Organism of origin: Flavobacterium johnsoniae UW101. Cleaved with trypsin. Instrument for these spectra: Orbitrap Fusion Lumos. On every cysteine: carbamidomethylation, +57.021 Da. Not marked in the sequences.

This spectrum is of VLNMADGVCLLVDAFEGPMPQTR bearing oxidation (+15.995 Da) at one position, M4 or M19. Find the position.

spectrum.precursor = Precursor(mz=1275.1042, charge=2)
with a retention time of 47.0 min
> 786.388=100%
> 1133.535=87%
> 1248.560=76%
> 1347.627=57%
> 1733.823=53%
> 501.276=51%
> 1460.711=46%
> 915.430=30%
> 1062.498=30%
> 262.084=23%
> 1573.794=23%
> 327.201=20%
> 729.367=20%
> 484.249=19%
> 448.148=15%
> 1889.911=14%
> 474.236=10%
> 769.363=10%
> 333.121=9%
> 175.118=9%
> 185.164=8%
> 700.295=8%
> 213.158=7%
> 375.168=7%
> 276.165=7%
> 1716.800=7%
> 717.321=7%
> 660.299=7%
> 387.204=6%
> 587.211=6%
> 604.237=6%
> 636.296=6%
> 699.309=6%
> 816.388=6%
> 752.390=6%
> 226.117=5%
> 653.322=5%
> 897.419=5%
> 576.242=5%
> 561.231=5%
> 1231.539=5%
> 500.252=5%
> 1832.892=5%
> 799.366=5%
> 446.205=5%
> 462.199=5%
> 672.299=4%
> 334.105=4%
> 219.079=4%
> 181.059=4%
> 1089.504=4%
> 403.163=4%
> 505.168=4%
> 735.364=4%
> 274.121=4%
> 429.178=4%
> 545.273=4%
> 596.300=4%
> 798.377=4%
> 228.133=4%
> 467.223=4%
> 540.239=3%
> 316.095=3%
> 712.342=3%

With the modification at M4, the peptide reads VLNM[Oxidation]ADGVCLLVDAFEGPMPQTR. M4 accounts for y10 at 1133.535, y11 at 1248.560 and y12 at 1347.627, which M19 cannot do.

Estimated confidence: very strong, 99%
Identified fragments: y1 = 175.118 | a2 = 185.164 | b2 = 213.158 | internal-M[Oxidation]A = 219.079 | internal-PQ = 226.117 | internal-LN = 228.133 | internal-NM[Oxidation] = 262.084 | internal-CL = 274.121 | y2 = 276.165 | b3 = 327.201 | internal-NM[Oxidation]A = 333.121 | internal-M[Oxidation]AD = 334.105 | internal-LNM[Oxidation] = 375.168 | internal-CLL = 387.204 | internal-LNM[Oxidation]A = 446.205 | internal-NM[Oxidation]AD = 448.148 | b4 = 474.236 | y4-NH3 = 484.249 | y4 = 501.276 | b5 = 545.273 | b6-CH4SO = 596.300 | b7-CH4SO = 653.322 | b6 = 660.299 | b7-H2O = 699.309 | b7-NH3 = 700.295 | y6-NH3 = 712.342 | b7 = 717.321 | y6 = 729.367 | b8-CH4SO = 752.390 | y7-NH3 = 769.363 | y7 = 786.388 | b8-H2O = 798.377 | b8-NH3 = 799.366 | b8 = 816.388 | y8-H2O = 897.419 | y8 = 915.430 | y9 = 1062.498 | b10 = 1089.504 | y10 = 1133.535 | y11-NH3 = 1231.539 | y11 = 1248.560 | y12 = 1347.627 | y13 = 1460.711 | y14 = 1573.794 | y15-NH3 = 1716.800 | y15 = 1733.823 | y16 = 1832.892 | y17 = 1889.911